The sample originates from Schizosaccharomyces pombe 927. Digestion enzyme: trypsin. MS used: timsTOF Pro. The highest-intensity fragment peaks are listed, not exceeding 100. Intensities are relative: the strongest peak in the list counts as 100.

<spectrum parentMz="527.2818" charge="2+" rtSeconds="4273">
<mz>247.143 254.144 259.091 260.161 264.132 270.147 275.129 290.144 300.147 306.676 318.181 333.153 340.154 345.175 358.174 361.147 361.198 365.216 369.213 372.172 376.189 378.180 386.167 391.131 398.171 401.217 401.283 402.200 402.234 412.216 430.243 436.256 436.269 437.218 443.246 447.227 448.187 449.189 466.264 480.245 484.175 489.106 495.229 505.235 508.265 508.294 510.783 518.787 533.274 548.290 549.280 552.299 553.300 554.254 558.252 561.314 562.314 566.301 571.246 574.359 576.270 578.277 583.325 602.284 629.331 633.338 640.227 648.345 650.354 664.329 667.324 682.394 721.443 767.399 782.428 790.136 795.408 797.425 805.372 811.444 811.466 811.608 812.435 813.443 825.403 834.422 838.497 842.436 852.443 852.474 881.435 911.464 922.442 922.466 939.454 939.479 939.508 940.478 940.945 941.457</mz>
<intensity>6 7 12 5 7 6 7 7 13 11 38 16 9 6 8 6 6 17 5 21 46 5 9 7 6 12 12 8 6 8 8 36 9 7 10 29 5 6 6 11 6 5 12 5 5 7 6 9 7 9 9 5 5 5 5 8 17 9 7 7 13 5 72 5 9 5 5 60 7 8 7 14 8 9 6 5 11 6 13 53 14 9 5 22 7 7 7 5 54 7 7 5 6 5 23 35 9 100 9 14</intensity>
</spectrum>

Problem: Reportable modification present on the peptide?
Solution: Negative.

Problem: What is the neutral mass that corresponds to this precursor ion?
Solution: 1052.549 Da, where the mass equals 2 times (m/z − 1.00728).

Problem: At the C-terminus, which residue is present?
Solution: K, lysine.

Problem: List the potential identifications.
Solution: LEEVFAFAK
ID confidence: 99%

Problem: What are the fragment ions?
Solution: 940.478: y8; 583.325: y5; 811.444: y7; 376.189: int. EVF; 318.181: int. VFA; 436.256: y4; 447.227: int. EVFA; 372.172: b3; 365.216: y3; 682.394: y6; 566.301: y5-NH3; 358.174: int. EVF-H2O; 437.218: int. FAFA; 922.466: y8-H2O

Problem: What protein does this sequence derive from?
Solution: Conserved oligomeric Golgi complex subunit 4 (cog4, O74990), residues 534 to 542.

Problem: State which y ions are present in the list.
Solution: y3, y4, y5, y6, y7 and y8.